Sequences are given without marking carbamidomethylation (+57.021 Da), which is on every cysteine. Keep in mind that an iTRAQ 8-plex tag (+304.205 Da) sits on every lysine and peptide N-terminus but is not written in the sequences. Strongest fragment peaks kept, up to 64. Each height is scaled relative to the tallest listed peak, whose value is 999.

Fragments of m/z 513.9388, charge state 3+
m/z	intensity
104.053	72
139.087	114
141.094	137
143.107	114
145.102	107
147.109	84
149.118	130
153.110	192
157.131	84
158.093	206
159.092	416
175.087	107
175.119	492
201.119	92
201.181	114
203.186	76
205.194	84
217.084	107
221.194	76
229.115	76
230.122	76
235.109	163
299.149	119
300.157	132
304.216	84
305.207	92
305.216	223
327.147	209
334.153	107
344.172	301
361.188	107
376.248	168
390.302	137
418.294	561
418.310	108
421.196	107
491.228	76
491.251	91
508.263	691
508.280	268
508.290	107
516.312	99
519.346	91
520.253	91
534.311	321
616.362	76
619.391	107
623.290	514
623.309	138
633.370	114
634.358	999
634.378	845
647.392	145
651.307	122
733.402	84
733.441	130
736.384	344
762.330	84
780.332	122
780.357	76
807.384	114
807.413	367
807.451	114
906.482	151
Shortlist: {"ITDVALDFWR": "90%"}
Theoretical neutral mass: 1538.8400 Da
Error: -29.5 ppm
Bond coverage: 8 of 9
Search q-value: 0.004
Protein: Torsin (TOR1A, A0ABI7Y554)
Position in protein: 214-223
Species: Felis catus
Order not fixed by the main ion series: F8-W9
Peaks accounted for:
104.053	72	?
139.087	114	?
141.094	137	?
143.107	114	?
145.102	107	?
147.109	84	?
149.118	130	?
153.110	192	?
157.131	84	?
158.093	206	y1-NH3
159.092	416	imm W
175.087	107	?
175.119	492	y1
201.119	92	?
201.181	114	?
203.186	76	?
205.194	84	?
217.084	107	TD internal
221.194	76	?
229.115	76	?
230.122	76	?
235.109	163	?
299.149	119	?
300.157	132	ALD internal
304.216	84	?
305.207	92	?
305.216	223	?
327.147	209	?
334.153	107	FW internal
344.172	301	y2-NH3
361.188	107	?
376.248	168	?
390.302	137	a1
418.294	561	b1
418.310	108	?
421.196	107	?
491.228	76	?
491.251	91	?
508.263	691	y3
508.280	268	precursor-NH3+++
508.290	107	?
516.312	99	?
519.346	91	b2
520.253	91	?
534.311	321	?
616.362	76	b3-H2O
619.391	107	?
623.290	514	y4
623.309	138	?
633.370	114	?
634.358	999	?
634.378	845	b3
647.392	145	?
651.307	122	?
733.402	84	?
733.441	130	b4
736.384	344	y5
762.330	84	?
780.332	122	?
780.357	76	?
807.384	114	?
807.413	367	y6
807.451	114	?
906.482	151	y7

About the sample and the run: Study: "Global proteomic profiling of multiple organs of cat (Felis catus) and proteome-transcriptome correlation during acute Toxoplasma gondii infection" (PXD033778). The sample was obtained from Felis catus. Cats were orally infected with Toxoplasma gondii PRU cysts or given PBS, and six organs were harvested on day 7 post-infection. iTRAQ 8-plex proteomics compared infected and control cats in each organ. Experimental condition: time: 7 days post-infection. Cleaved with trypsin. Analysis was carried out on TripleTOF 5600.